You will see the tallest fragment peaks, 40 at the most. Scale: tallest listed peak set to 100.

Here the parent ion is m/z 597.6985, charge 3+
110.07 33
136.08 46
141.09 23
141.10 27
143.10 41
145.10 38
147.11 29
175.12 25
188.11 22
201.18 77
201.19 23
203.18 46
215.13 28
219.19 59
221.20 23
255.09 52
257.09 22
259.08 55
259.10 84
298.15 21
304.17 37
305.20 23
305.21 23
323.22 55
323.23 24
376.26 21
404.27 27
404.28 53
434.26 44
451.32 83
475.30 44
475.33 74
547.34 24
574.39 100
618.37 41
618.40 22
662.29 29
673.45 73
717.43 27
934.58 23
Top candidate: (itraq8)-VAVVPAELEQK(itraq8)
Posterior probability: 99%
Elemental formula: C67[13C]14H139N19[15N]2O23
Precursor mass error: -1.5 ppm
Matched intensity: 24%
Bond coverage: 5 of 10
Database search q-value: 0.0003
Observed mass: 1790.074 Da
Order not fixed by the main ion series: P5-Q10
Ion assignments:
110.07 33 n/a
136.08 46 n/a
141.09 23 n/a
141.10 27 n/a
143.10 41 n/a
145.10 38 n/a
147.11 29 n/a
175.12 25 n/a
188.11 22 n/a
201.18 77 n/a
201.19 23 n/a
203.18 46 n/a
215.13 28 n/a
219.19 59 n/a
221.20 23 n/a
255.09 52 n/a
257.09 22 n/a
259.08 55 n/a
259.10 84 n/a
298.15 21 n/a
304.17 37 n/a
305.20 23 n/a
305.21 23 n/a
323.22 55 n/a
323.23 24 n/a
376.26 21 n/a
404.27 27 n/a
404.28 53 b1+
434.26 44 n/a
451.32 83 y1+
475.30 44 n/a
475.33 74 b2+
547.34 24 n/a
574.39 100 b3+
618.37 41 n/a
618.40 22 n/a
662.29 29 n/a
673.45 73 b4+
717.43 27 n/a
934.58 23 n/a

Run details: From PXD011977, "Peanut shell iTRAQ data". Taxonomy: Arachis hypogaea. Experimental condition: run type: fraction series; material: shell; extract: high-pH reversed-phase peptide fraction; itraq channels: mixed treatment conditions. Cleaved with trypsin. Source instrument: TripleTOF 5600.